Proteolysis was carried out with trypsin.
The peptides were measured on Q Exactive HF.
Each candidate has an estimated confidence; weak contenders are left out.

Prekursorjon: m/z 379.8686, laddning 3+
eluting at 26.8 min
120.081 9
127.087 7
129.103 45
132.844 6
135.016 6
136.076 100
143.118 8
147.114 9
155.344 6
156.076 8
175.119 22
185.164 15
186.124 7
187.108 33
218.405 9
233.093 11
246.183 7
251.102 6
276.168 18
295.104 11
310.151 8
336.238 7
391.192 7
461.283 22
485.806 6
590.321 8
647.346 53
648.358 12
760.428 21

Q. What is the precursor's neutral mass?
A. M = (m/z − 1.00728) × 3 = 1136.584 Da.

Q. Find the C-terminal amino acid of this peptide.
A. Arginine [R].

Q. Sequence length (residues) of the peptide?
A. 10 residues in total.

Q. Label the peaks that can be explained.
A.
ion	m/z
y1 +R	175.119
y2 +T	276.168
y4 +GK	461.283
y5 +E	590.321
y6 +G	647.346
y7 +I	760.428
a2	251.102
int(GK)	186.124
Y immonium	136.076

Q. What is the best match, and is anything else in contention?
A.
#1 YDVIGEGKTR, confident, 99%

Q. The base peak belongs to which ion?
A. That peak, m/z 136.076, is Y immonium: the immonium ion of tyrosine.

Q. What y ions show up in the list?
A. y1, y2, y4, y5, y6 and y7.